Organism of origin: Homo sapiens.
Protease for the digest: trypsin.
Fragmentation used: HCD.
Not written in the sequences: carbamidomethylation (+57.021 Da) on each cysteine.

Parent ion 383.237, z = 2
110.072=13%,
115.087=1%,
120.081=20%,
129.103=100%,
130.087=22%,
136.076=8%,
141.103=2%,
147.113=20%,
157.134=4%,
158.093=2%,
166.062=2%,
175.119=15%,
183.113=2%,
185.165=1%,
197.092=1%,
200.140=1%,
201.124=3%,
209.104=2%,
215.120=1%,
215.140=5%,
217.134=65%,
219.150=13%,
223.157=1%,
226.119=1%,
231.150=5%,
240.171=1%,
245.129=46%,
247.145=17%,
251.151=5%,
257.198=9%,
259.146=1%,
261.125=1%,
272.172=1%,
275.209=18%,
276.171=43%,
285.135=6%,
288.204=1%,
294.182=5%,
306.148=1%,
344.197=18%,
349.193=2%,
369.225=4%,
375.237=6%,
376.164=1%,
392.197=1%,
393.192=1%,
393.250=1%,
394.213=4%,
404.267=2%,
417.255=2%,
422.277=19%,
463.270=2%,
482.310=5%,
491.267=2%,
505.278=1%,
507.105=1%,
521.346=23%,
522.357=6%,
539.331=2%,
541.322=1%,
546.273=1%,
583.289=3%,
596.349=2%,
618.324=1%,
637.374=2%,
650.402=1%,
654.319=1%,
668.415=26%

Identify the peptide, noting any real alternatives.
PFVFKK [firm, 98%]

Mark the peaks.
129.10: y1-H2O; 217.13: a2; 245.13: b2; 276.17: int(FK); 668.42: y5; 521.35: y4; 130.09: y1-NH3; 147.11: y1; 120.08: immonium F; 422.28: y3; 275.21: y2; 344.20: b3; 247.15: int(FV); 219.15: int(FV-CO); 257.20: y2-H2O; 375.24: int(VFK); 394.21: int(FVF); 491.27: b4; 404.27: y3-H2O; 463.27: a4

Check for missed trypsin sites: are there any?
1 (after K5).

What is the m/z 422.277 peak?
What appears at m/z 422.277 is y3, namely the last 3 residues (FKK), charge 1+.